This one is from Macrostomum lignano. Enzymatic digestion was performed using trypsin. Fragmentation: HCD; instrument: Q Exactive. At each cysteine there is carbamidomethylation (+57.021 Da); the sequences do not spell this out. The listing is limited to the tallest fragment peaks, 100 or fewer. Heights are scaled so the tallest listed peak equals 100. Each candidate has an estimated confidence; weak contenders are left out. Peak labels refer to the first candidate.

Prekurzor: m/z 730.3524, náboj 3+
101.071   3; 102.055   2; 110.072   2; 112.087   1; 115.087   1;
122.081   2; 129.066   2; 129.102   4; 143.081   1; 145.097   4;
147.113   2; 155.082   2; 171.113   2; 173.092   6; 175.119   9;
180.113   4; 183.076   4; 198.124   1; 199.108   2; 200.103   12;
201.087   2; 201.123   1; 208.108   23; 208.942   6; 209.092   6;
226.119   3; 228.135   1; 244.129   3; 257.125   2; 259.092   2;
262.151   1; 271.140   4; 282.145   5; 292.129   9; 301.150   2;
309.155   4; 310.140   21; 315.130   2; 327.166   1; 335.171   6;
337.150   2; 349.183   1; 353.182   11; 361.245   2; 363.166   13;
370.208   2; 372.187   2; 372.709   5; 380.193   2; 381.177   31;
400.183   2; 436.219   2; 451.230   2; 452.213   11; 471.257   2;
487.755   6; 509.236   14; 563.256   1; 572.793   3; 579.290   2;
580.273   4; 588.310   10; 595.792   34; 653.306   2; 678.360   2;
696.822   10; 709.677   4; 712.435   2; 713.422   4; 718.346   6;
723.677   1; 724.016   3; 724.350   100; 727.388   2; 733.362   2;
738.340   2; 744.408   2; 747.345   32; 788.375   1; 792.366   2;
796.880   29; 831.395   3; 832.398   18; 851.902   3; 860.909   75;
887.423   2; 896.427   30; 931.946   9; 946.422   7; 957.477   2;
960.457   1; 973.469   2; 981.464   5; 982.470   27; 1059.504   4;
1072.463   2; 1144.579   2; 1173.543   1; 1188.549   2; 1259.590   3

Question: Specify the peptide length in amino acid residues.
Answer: A total of 22 residues.

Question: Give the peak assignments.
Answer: 101.071 is a1+, 102.055 is immonium E, 112.087 is immonium R-NH3, 115.087 is internal AA-CO, 129.066 is internal AG, 143.081 is internal AA, 145.097 is internal TA-CO, 155.082 is internal TA-H2O, 171.113 is internal AV, 173.092 is internal TA, 175.119 is y1+, 198.124 is a2+, 199.108 is internal PT, 200.103 is internal AAG, 201.123 is internal VT, 208.108 is b2-H2O+, 209.092 is b2-NH3+, 226.119 is b2+, 228.135 is internal GAV, 244.129 is internal TAA, 262.151 is y2+, 271.140 is internal AAGA, 301.150 is internal TAAG, 309.155 is b3-H2O+, 310.140 is b3-NH3+, 327.166 is b3+, 349.183 is y3+, 372.709 is y7++, 380.193 is b4-H2O+, 381.177 is b4-NH3+, 451.230 is b5-H2O+, 452.213 is b5-NH3+, 487.755 is y9++, 509.236 is b6-NH3+, 579.290 is b7-H2O+, 580.273 is b7-NH3+, 588.310 is y6+, 595.792 is y11++, 653.306 is y12++, 678.360 is b8-H2O+, 696.822 is y13++, 724.350 is parent-H2O+++, 727.388 is y7-NH3+, 738.340 is y14-H2O++, 744.408 is y7+, 747.345 is y14++, 792.366 is b16-H2O++, 796.880 is y15++, 832.398 is y16++, 851.902 is y17-H2O++, 860.909 is y17++, 887.423 is y18-H2O++, 896.427 is y18++, 931.946 is y19++, 957.477 is y9-NH3+, 973.469 is y20-H2O++, 981.464 is b11-H2O+, 982.470 is y20++, 1173.543 is y11-NH3+

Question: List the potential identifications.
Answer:
* QPTAAGAVTSDSETERPAASSR, very strong, 99%

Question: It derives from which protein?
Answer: Uncharacterized protein (BOX15_Mlig022882g3, A0A267H8C2), residues 648 to 669 (other genes whose proteins hold it: 1).

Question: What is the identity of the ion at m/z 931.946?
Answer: It is y19++ at m/z 931.946: the last 19 residues (AAGAVTSDSETERPAASSR), charge 2+.

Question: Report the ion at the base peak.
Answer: m/z 724.350 is labelled parent-H2O+++, which refers to the whole peptide after loss of water.

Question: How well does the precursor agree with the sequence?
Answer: Taking 730.3525 as the calculated m/z, the error equals -0.1 ppm.